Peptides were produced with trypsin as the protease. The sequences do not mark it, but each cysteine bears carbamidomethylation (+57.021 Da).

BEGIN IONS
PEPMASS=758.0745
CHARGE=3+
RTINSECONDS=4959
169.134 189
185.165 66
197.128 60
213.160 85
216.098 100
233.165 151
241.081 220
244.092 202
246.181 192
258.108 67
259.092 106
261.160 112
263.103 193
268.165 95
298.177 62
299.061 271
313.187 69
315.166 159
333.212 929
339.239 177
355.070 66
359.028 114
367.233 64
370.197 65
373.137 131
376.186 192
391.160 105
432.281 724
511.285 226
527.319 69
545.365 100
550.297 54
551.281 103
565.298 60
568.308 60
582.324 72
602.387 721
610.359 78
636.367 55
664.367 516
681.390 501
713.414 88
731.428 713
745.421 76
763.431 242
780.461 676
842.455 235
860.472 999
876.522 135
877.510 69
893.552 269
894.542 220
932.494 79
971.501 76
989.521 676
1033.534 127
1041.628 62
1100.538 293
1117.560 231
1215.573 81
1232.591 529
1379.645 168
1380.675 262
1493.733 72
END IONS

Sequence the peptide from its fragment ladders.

Precursor m/z = 758.0745, charge = 3+, neutral mass = 2271.202 Da.

y ladder, read from the C-terminal end, beginning with water plus a proton (19.018):
y2 246.181: +227.163 = a gap that could be K + V
y3 333.212: +87.031 = S
y4 432.281: +99.069 = V
y5 545.365: +113.084 = L/I
y6 602.387: +57.022 = G
y7 731.428: +129.041 = E
y8 860.472: +129.044 = E
y9 989.521: +129.049 = E
y10 1117.560: +128.039 = Q
y11 1232.591: +115.031 = D
Step from the final y ion to the whole peptide (MH+): 1039.62 = an unassigned stretch

From the N-terminus, the b series, with one proton (1.007) as its origin:
b(n) 268.165: +267.158 = an unassigned stretch
b(n) 367.233: +99.068 = V
b(n) 582.324: +215.091 = a gap that could be N + T, or Q + S
b(n) 681.390: +99.066 = V
b(n) 780.461: +99.071 = V
b(n) 893.552: +113.091 = L/I

Given the precursor mass, the b ion at 893.552 and the y ion at 1232.591 break bonds that are 147.07 apart: F

So far the sequence reads [gap 267.158]V[gap 215.091]VVLFDQEEEGLVS[gap 227.163], with masses in place of the unread parts. Any L could be I.

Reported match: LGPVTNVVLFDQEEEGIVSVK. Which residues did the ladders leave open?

267.158: LGP, 267.158 by calculation
215.091: TN, 215.091 by calculation
227.163: VK, 227.163 by calculation
Its calculated mass is 2271.200 Da, and the precursor gives 2271.202.

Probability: 99%
Assignments: y2 at 246.181; y3 at 333.212; y4 at 432.281; y5 at 545.365; y6 at 602.387; y7 at 731.428; y8 at 860.472; y9 at 989.521; y10 at 1117.560; y11 at 1232.591; b3 at 268.165; b4 at 367.233; b6 at 582.324; b7 at 681.390; b8 at 780.461; b9 at 893.552; y7-H2O at 713.414; y8-H2O at 842.455; y9-H2O at 971.501; y10-NH3 at 1100.538; y11-NH3 at 1215.573; b6-NH3 at 565.298; b7-NH3 at 664.367; b8-NH3 at 763.431; b9-NH3 at 876.522; a4 at 339.239; internal PV-CO at 169.134; internal VL-CO at 185.165; internal PV at 197.128; internal VL at 213.160; internal TN at 216.098; internal LF-CO at 233.165; internal EE-H2O at 241.081; internal DQ at 244.092; internal QE at 258.108; internal EE at 259.092; internal LF at 261.160; internal FD at 263.103; internal PVT at 298.177; internal NVV at 313.187; internal VTN at 315.166; internal DQE at 373.137; internal LFD at 376.186; internal FDQ at 391.160; internal PVTNV at 511.285; internal PVTNVV at 610.359